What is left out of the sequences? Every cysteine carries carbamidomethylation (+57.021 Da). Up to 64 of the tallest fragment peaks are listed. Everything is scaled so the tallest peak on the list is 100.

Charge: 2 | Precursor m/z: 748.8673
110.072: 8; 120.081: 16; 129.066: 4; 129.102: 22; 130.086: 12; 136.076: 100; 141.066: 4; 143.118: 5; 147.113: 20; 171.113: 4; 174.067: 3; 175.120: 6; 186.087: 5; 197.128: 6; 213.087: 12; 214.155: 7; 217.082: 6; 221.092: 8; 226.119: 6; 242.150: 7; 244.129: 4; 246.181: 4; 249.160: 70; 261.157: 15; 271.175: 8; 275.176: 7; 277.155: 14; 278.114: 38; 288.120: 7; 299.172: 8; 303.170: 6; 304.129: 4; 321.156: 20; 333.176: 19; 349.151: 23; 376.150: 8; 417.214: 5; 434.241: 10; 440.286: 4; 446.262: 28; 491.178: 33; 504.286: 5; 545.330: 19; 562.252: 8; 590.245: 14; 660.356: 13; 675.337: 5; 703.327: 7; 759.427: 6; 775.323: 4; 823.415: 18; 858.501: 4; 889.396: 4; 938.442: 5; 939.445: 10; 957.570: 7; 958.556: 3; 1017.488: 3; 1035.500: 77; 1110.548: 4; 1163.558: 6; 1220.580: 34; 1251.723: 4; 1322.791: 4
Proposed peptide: IYGGAPDYDVLGEK
Confidence: near certain, 99%
Elemental formula: C68H101N15O23; Theoretical neutral mass: 1495.7195 Da; Error: +0.4 ppm; Bond coverage: 10 of 13; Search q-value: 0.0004; Neutral mass: 1495.720 Da; Order not shown by the fragments: I1-Y2, G4-A5, G12-E13
Peaks accounted for: 136.076 (Imm-Y) | 1035.500 (y9) | 249.160 (a2) | 278.114 (YGG internal) | 1220.580 (y12) | 491.178 (PDYD internal) | 446.262 (y4) | 349.151 (YGGA internal) | 129.102 (y1-H2O) | 147.113 (y1) | 545.330 (y5) | 333.176 (y3) | 823.415 (y7) | 590.245 (PDYDV internal) | 277.155 (b2) | 660.356 (y6) | 130.086 (y1-NH3) | 213.087 (PD internal) | 376.150 (PDY internal) | 221.092 (YG internal) | 703.327 (PDYDVL internal) | 1163.558 (y11) | 226.119 (GAP internal) | 186.087 (GGA internal) | 938.442 (y8) | 143.118 (LG-CO internal) | 129.066 (GA internal) | 171.113 (LG internal) | 1017.488 (y9-H2O)

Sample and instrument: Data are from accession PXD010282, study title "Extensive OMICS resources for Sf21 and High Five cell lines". Species listed for the study: Spodoptera frugiperda and Trichoplusia ni. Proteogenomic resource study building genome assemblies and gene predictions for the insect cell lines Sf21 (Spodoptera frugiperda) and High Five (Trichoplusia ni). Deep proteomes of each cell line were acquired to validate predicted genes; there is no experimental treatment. Recorded for this sample: strain: Sf21; material: cells; extract: tryptic peptides, high pH reversed-phase prefractionated; method: MaxQuant Andromeda peak list, HCD FTMS. The digesting enzyme was trypsin. Note that fragments of known charge are reported as if singly charged.